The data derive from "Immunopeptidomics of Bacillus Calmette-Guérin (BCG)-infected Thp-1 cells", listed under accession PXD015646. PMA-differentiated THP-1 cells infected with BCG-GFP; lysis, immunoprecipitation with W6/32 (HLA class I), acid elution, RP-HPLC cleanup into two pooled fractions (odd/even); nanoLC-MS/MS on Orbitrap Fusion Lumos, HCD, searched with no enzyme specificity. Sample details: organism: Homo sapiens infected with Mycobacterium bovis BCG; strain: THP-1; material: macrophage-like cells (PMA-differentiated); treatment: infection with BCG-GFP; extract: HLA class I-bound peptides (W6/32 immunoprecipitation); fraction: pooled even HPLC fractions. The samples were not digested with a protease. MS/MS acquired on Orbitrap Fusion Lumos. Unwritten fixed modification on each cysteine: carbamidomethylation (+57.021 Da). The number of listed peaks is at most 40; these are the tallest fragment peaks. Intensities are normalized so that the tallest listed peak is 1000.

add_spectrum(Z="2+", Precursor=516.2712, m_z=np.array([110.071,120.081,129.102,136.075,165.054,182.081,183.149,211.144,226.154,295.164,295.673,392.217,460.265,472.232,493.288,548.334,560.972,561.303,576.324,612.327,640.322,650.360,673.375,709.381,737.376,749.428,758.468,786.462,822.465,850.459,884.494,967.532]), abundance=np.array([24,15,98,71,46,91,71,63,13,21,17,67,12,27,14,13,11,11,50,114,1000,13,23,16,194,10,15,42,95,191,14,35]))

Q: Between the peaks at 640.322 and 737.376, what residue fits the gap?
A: A gap of 97.054 fits proline (P), residue mass 97.053.

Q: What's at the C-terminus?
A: Y, tyrosine.

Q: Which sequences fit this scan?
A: M[+15.9949]PRAPAPLY
Estimated probability: 99%

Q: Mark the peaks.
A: 182.081 y1 | 295.164 y2 | 392.217 y3 | 884.494 y8 | 472.232 b4 | 640.322 b6 | 737.376 b7 | 850.459 b8 | 576.324 b6-CH4SO | 673.375 b7-CH4SO | 786.462 b8-CH4SO | 612.327 a6 | 709.381 a7 | 822.465 a8 | 183.149 int(PL-CO) | 211.144 int(PL) | 493.288 int(PRAPA) | 136.075 Y immonium